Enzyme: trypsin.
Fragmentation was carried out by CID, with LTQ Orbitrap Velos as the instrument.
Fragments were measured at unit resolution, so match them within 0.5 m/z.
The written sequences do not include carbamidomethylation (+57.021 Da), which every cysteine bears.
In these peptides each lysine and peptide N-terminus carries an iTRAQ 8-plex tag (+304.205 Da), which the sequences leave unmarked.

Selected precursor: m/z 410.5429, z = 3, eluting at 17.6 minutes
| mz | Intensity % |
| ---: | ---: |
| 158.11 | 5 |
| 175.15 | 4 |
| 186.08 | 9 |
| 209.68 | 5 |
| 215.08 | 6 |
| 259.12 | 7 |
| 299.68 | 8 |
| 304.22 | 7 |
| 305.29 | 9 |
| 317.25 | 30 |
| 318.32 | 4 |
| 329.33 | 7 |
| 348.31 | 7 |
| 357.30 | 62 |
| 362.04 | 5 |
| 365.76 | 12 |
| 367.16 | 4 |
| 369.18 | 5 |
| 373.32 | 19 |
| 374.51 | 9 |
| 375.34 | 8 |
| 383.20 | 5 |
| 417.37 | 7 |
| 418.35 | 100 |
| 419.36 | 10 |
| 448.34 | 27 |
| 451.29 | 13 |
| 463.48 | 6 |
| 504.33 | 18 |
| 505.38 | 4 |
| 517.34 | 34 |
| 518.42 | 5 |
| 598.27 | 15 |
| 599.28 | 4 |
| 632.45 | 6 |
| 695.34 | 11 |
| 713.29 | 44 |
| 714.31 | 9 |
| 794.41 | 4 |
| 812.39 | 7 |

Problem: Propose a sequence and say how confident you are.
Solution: LVDM[+15.9949]M[+15.9949]ER
Reliability: very high

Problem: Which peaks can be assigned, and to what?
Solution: y1-NH3 at 158.11; y1 at 175.15; y4++ at 299.68; y2 at 304.22; y5-H2O++ at 348.31; y5++ at 357.30; b1 at 418.35; b1 M+1 at 419.36; y3 at 451.29; b2 at 517.34; b2 M+1 at 518.42; y4 at 598.27; y4 M+1 at 599.28; b3 at 632.45; y5-H2O at 695.34; y5 at 713.29; y5 M+1 at 714.31; y6-H2O at 794.41; y6 at 812.39

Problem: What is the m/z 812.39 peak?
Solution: The peak at m/z 812.39 is the ion y6, which here means the last 6 residues (VDMMER), charge 1+.

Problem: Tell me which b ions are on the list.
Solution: b1, b2 and b3.

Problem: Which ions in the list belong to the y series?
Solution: y1, y2, y3, y4, y5 and y6.

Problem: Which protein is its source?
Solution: RNA helicase (Ddx3y, A0A8I6A7A4, Rattus norvegicus), residues 320 to 326; number of other genes with the same peptide: 2.